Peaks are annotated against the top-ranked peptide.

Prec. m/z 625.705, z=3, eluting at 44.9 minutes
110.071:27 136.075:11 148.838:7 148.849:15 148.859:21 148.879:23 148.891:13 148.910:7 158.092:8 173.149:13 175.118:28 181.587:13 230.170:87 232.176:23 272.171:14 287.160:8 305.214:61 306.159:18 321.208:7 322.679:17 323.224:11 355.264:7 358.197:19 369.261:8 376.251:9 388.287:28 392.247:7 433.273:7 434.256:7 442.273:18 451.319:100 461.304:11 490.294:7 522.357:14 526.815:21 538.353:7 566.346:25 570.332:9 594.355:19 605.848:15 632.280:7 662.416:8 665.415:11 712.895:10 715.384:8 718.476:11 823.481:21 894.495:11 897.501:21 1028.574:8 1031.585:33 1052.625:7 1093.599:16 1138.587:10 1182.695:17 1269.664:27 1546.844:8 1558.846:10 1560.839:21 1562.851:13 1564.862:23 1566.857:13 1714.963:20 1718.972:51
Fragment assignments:
451.319: y1+ +K[+304.2071]
566.346: y2+ +D
665.415: y3+ +V
823.481: y5+ +SA
1138.587: y8+ +AED
369.261: b1++ +[+304.2071]-K[+304.2071]
1052.625: b4+ +AED
526.815: b4++
570.332: b5++ +S
605.848: b6++ +A
712.895: b8++ +VD
305.214: intact tag
Best match: [+304.2071]-K[+304.2071]AEDSAVDK[+304.2071] [almost certain]
Mods: a TMTpro tag on the N-terminus, a TMTpro tag on K1 and a TMTpro tag on K9; Chemical formula: C63[13C]21H142N14[15N]6O26; Monoisotopic mass: 1874.0931 Da; Matched intensity: 26%; Bond coverage: 6 of 8; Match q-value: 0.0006; Observed mass: 1874.093 Da; Residues the ladder does not order: A2-D4

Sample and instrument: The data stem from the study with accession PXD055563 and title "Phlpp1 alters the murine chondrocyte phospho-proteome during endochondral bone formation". In terms of species, the sample is from Mus musculus. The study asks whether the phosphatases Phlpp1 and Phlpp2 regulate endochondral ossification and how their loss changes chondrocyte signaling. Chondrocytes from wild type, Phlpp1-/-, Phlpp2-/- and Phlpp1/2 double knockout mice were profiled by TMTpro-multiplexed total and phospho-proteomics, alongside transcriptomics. The protease here was trypsin. The mass spectrometer was Orbitrap Fusion Lumos.